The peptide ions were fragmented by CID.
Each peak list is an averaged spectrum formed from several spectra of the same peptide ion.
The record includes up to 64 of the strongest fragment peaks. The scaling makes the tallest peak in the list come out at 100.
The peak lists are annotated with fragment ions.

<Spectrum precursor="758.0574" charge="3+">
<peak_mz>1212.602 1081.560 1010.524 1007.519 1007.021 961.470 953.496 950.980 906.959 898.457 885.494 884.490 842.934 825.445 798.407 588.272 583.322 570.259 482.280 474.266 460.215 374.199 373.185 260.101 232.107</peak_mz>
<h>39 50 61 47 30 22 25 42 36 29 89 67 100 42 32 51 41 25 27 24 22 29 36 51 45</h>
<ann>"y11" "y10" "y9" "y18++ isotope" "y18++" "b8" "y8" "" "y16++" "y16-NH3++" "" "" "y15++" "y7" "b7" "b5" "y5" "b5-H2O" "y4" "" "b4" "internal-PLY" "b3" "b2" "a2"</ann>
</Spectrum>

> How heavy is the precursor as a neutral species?
That works out to 2271.150 Da: (m/z − 1.00728) × 3.

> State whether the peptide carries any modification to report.
Reportable modification: yes; carbamidomethylation on C1.

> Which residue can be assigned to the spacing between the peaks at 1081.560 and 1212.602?
With a residue mass of 131.040, methionine (M) matches the gap of 131.042.

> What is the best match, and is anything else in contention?
C[Carbamidomethyl]VLSQPLYVMAGQEITGHLR
Conf.: secure
Runners-up: -

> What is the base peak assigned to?
m/z 842.934 is y15++: the last 15 residues (PLYVMAGQEITGHLR), charge 2+.